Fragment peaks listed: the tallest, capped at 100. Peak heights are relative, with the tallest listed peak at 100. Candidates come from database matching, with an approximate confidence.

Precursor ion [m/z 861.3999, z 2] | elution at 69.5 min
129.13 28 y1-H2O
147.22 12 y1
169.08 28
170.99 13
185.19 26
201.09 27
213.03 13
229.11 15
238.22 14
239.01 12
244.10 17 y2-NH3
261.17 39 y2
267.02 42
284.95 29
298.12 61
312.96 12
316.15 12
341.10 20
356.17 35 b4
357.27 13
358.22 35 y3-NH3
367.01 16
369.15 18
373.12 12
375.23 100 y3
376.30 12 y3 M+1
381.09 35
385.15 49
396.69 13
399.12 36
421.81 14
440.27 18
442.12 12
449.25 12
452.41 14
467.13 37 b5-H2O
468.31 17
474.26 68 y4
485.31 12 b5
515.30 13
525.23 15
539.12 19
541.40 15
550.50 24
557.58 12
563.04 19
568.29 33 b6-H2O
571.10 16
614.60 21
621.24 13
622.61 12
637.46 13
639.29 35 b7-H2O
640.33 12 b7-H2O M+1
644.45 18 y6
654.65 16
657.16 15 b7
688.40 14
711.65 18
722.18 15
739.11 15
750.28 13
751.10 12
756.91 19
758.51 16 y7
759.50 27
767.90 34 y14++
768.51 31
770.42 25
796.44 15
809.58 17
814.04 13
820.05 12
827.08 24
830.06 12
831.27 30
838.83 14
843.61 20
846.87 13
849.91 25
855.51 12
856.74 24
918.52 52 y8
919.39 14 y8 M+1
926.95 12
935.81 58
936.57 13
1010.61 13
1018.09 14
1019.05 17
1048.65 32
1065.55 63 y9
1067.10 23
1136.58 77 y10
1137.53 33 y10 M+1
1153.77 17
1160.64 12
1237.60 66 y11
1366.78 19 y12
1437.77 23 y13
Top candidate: (carb)-GSPAETAFC(cam)NGLVNNK (low)
Measured neutral mass: 1720.785 Da

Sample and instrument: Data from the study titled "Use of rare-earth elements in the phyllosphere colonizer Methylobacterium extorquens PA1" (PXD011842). Biological source: Methylorubrum extorquens PA1. The sample: strain: PA1; material: bacterial cells; setting: in planta (Arabidopsis thaliana phyllosphere). For digestion, trypsin was used. Acquisition: HCD on Orbitrap Fusion. Fragment masses are of low resolution, good to about 0.5 m/z.